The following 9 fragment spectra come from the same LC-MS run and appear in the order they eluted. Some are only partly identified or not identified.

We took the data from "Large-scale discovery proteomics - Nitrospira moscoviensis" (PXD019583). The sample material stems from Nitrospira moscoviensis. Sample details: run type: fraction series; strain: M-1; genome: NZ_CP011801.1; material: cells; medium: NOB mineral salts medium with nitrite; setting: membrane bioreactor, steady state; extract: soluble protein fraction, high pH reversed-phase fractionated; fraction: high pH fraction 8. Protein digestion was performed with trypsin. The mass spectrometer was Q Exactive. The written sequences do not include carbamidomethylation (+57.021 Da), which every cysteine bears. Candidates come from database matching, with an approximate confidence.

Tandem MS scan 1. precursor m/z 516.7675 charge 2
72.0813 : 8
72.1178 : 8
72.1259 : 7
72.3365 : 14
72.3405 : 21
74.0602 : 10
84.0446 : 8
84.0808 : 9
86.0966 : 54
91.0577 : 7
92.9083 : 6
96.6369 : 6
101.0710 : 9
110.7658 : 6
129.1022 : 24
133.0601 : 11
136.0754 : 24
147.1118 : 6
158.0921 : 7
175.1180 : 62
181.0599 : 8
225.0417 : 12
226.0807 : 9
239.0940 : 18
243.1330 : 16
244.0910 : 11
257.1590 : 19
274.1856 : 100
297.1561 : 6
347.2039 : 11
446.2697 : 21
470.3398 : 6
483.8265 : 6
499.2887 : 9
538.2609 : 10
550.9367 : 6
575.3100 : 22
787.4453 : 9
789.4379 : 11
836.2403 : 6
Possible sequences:
1. QDTIEVATR (99%)
Theoretical neutral mass: 1031.5247 Da
Protein: Alternative thymidylate synthase-like protein (NITMOv2_4862, A0A0K2GJU8)
Residues: 327-335
Protein's organism: Nitrospira moscoviensis
Measured neutral mass: 1031.520 Da
Assignments: 175.1180: y1; 347.2039: y3; 446.2697: y4; 575.3100: y5; 789.4379: y7; 244.0910: b2; 158.0921: y1-NH3; 226.0807: b2-H2O; 101.0710: a1; 72.0813: imm(V); 74.0602: imm(T); 84.0446: imm(E-H2O); 86.0966: imm(L/I)

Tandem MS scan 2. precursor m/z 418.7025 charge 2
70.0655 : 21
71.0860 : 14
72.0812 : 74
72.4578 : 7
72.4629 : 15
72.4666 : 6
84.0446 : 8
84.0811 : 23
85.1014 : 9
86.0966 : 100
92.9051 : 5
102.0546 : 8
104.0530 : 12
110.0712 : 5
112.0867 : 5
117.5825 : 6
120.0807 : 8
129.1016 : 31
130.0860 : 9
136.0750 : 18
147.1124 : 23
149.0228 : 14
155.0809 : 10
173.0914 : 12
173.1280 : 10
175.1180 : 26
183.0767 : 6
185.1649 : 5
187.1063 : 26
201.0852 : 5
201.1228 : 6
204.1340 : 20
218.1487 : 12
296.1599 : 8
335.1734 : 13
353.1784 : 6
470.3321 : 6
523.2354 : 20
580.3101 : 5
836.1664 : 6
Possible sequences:
1. EALGMMGK (99%)
Theoretical neutral mass: 835.3932 Da
Protein: 4-hydroxy-tetrahydrodipicolinate synthase (dapA, A0A0K2G8B5)
Residues: 253-260
Protein's organism: Nitrospira moscoviensis
Measured neutral mass: 835.390 Da
Assignments: 147.1124: y1; 204.1340: y2; 335.1734: y3; 523.2354: y5; 201.0852: b2; 129.1016: y1-H2O; 130.0860: y1-NH3; 187.1063: y2-NH3; 183.0767: b2-H2O; 296.1599: b3-H2O; 353.1784: b4-H2O; 102.0546: a1; 173.0914: a2; 84.0446: imm(E-H2O); 84.0811: imm(K-NH3); 86.0966: imm(L/I); 104.0530: imm(M)

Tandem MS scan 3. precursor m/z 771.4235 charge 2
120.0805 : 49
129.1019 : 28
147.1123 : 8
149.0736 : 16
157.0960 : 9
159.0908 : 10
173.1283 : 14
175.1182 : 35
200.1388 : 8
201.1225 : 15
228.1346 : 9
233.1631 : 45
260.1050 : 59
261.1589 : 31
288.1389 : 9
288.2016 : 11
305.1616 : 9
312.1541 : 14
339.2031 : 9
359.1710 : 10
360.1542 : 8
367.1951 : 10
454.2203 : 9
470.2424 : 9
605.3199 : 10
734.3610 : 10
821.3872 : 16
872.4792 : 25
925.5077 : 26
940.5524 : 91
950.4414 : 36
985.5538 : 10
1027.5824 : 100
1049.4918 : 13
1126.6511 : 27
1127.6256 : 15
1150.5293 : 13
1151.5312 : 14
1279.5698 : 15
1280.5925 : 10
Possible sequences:
1. GVMQVSPGSNALIIR (99%)
Theoretical neutral mass: 1540.8395 Da
Protein: Putative Type IV pili biogenesis protein PilQ (NITMOv2_1246, A0A0K2G9X9)
Residues: 358-372
Protein's organism: Nitrospira moscoviensis
Measured neutral mass: 1540.832 Da
Assignments: 175.1182: y1; 288.2016: y2; 940.5524: y9; 1027.5824: y10; 1126.6511: y11; 157.0960: b2; 288.1389: b3; 129.1019: a2; 359.1710: internal VMQ

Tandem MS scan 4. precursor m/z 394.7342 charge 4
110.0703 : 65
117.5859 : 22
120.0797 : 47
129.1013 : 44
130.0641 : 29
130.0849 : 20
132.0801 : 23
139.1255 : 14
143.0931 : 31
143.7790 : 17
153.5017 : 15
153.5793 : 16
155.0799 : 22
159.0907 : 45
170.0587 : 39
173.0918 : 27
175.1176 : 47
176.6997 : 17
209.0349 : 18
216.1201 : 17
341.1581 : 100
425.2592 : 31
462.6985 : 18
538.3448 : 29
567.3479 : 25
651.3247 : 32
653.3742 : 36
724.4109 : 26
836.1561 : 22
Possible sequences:
1. LKIDPIATADLLHR (90%)
Theoretical neutral mass: 1574.9144 Da
Protein: Uncharacterized protein (NITMOv2_1432, A0A0K2GAE9)
Residues: 105-118
Protein's organism: Nitrospira moscoviensis
Measured neutral mass: 1574.908 Da
Assignments: 175.1176: y1; 425.2592: y3; 538.3448: y4; 653.3742: y5; 724.4109: y6; 567.3479: b5; 110.0703: imm(H)

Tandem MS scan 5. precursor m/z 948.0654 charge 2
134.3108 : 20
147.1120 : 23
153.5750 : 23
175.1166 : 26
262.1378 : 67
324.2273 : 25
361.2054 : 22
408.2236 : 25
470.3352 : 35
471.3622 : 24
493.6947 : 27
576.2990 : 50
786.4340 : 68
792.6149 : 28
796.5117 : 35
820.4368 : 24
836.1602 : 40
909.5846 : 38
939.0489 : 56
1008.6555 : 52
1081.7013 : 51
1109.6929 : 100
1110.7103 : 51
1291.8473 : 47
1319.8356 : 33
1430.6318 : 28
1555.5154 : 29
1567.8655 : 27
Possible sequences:
1. RIVVTGLGLVTPLGTGVDK (90%)
Theoretical neutral mass: 1894.1251 Da
Protein: 3-oxoacyl-[acyl-carrier-protein] synthase 2 (fabF, A0A0K2G906)
Residues: 8-26
Protein's organism: Nitrospira moscoviensis
Measured neutral mass: 1894.116 Da
Assignments: 147.1120: y1; 262.1378: y2; 361.2054: y3; 576.2990: y6; 786.4340: y8; 796.5117: b8; 909.5846: b9; 1008.6555: b10; 1109.6929: b11; 1319.8356: b13; 1081.7013: a11; 1291.8473: a13; 939.0489: prec-H2O 2+

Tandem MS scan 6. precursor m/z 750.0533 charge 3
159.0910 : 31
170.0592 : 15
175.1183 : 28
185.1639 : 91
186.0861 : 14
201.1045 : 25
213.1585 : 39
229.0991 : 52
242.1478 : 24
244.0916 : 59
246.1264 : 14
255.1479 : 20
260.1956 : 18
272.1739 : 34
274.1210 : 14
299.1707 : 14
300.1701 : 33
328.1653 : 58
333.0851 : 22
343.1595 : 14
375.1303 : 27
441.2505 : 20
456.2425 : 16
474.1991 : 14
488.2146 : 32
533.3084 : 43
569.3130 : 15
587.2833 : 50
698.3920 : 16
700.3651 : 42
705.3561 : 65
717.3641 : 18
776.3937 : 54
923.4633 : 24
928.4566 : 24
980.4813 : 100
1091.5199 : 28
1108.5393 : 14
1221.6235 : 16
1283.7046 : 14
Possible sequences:
1. VIDGAMLPMVLQGFAGDCLLK (99%)
Theoretical neutral mass: 2247.1466 Da
Protein: Uncharacterized protein (NITMOv2_2092, A0A0K2GCD0)
Residues: 98-118
Protein's organism: Nitrospira moscoviensis
Measured neutral mass: 2247.138 Da
Assignments: 260.1956: y2; 533.3084: y4; 705.3561: y6; 776.3937: y7; 923.4633: y8; 980.4813: y9; 1108.5393: y10; 1221.6235: y11; 213.1585: b2; 456.2425: b5; 587.2833: b6; 700.3651: b7; 928.4566: b9; 1091.5199: y10-NH3; 717.3641: y13-H2O 2+; 185.1639: a2; 201.1045: internal PM-CO; 229.0991: internal PM; 242.1478: internal LQ; 244.0916: internal DGA; 246.1264: internal CL-CO; 274.1210: internal CL; 328.1653: internal PMV; 333.0851: internal GDC; 375.1303: internal DGAM; 441.2505: internal LPMV
Likely interfering peptide: AGGILAELEIPYELLVVSAHR/3 at m/z 750.75, with 175.1183: y1; 186.0861: b3; 299.1707: b4; 569.3130: y5; 1283.7046: y11

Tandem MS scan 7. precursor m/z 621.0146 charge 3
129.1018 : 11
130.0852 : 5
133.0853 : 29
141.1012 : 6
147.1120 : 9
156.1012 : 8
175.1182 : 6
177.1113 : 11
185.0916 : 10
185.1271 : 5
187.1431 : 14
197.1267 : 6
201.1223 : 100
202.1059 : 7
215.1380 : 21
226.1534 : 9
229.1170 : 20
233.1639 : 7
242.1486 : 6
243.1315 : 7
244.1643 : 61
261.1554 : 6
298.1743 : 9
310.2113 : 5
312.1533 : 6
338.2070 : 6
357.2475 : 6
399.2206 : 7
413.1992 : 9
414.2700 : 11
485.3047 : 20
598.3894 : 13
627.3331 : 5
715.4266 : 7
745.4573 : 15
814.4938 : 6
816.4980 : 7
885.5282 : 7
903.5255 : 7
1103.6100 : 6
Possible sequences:
1. DITTLTLAESAFLAGLPK (99%)
Theoretical neutral mass: 1860.0244 Da
Protein: Penicillin-binding protein 1A (mrcA, A0A0K2GID9)
Residues: 205-222
Protein's organism: Nitrospira moscoviensis
Measured neutral mass: 1860.022 Da
Assignments: 147.1120: y1; 244.1643: y2; 357.2475: y3; 414.2700: y4; 485.3047: y5; 598.3894: y6; 745.4573: y7; 816.4980: y8; 903.5255: y9; 1103.6100: y11; 229.1170: b2; 129.1018: y1-H2O; 130.0852: y1-NH3; 226.1534: y2-H2O; 312.1533: b3-H2O; 413.1992: b4-H2O; 627.3331: b6-H2O; 201.1223: a2; 185.1271: internal LA; 187.1431: internal IT-CO; 197.1267: internal IT-H2O; 215.1380: internal IT; 242.1486: internal LAG

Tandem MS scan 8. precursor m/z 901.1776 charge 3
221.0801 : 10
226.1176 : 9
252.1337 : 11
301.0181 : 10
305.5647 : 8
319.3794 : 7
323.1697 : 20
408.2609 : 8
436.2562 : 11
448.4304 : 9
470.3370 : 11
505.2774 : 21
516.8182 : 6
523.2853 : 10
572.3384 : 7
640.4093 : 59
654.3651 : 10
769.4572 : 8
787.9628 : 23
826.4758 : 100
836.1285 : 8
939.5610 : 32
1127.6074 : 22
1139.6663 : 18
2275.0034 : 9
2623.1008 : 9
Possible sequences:
1. WGTITINLLDPPGALSLLGEPLAALR (60%)
Measured neutral mass: 2700.511 Da
Assignments: 640.4093: y6; 769.4572: y7; 826.4758: y8; 939.5610: y9; 1139.6663: y11; 787.9628: y16 2+; 1127.6074: b10; 654.3651: b6-H2O; 226.1176: internal PGA; 252.1337: internal PPG; 323.1697: internal PPGA; 436.2562: internal PPGAL; 523.2853: internal PPGALS

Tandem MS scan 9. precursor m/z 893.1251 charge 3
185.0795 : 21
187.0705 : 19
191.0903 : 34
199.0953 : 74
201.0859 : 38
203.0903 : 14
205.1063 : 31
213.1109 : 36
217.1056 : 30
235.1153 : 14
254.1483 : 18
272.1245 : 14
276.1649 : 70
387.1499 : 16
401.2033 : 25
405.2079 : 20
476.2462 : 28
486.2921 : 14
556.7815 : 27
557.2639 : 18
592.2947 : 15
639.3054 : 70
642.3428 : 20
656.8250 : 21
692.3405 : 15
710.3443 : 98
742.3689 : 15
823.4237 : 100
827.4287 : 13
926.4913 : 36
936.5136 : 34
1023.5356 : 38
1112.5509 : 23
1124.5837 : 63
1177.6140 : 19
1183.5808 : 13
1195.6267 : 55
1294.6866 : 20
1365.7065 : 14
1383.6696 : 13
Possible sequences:
1. LSAELQNAVGEAEAVATSLLAYAETR (99%)
Theoretical neutral mass: 2676.3606 Da
Protein: Toxin-antitoxin system, toxin component, PIN family (NITMOv2_1542, A0A0K2GBK9)
Residues: 19-44
Protein's organism: Nitrospira moscoviensis
Measured neutral mass: 2676.353 Da
Assignments: 276.1649: y2; 405.2079: y3; 476.2462: y4; 639.3054: y5; 710.3443: y6; 823.4237: y7; 936.5136: y8; 1023.5356: y9; 1124.5837: y10; 1195.6267: y11; 1294.6866: y12; 401.2033: b4; 642.3428: b6; 827.4287: b8; 926.4913: b9; 1112.5509: b11; 1183.5808: b12; 1383.6696: b14; 692.3405: y6-H2O; 1177.6140: y11-H2O; 254.1483: b3-H2O; 187.0705: internal GE; 201.0859: internal AE; 272.1245: internal AEA; 387.1499: internal GEAE